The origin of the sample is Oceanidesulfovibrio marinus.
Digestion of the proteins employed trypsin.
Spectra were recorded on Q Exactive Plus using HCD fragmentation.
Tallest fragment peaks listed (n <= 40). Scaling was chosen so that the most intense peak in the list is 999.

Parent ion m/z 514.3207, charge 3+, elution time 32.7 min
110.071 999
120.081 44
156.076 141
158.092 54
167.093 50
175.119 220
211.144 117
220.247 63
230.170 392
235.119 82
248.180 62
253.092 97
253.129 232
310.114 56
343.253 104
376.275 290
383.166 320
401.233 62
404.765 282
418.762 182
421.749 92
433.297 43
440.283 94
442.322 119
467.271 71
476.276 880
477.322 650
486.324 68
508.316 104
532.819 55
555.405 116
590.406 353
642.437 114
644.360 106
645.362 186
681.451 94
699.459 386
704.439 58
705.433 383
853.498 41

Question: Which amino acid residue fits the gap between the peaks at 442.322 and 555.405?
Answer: Gap: 113.083 | Match: leucine or isoleucine (L/I) | Residue mass: 113.084

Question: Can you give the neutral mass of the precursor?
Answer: Neutral mass: 1539.940 Da; formula: (m/z − 1.00728) × 3.

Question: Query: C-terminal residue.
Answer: Residue: lysine (K).

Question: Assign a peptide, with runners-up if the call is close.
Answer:
#1 [TMT6plex]-LVLSGHDITK[TMT6plex] (confidence 99%)

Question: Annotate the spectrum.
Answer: Imm-H (110.071) | intact tag (230.170) | internal HD (253.092) | internal GHD (310.114) | b1 (343.253) | y1 (376.275) | b6 2+ (418.762) | y5 2+ (421.749) | b2 (442.322) | b7-H2O 2+ (467.271) | b7 2+ (476.276) | y2 (477.322) | prec-H2O 3+ (508.316) | b8 2+ (532.819) | b3 (555.405) | y3 (590.406) | b4 (642.437) | b5-H2O (681.451) | b5 (699.459) | y4 (705.433)

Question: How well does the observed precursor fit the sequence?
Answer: m/z calculated: 514.3203. Resulting error: +0.8 ppm.

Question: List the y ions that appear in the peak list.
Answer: y1, y2, y3, y4 and y5.

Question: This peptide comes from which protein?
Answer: ABC transporter ATP-binding protein (DQK91_20675, A0A6P1ZA87), residues 63 to 72.

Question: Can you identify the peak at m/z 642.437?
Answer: m/z 642.437: b4, the first 4 residues (LVLS), charge 1+.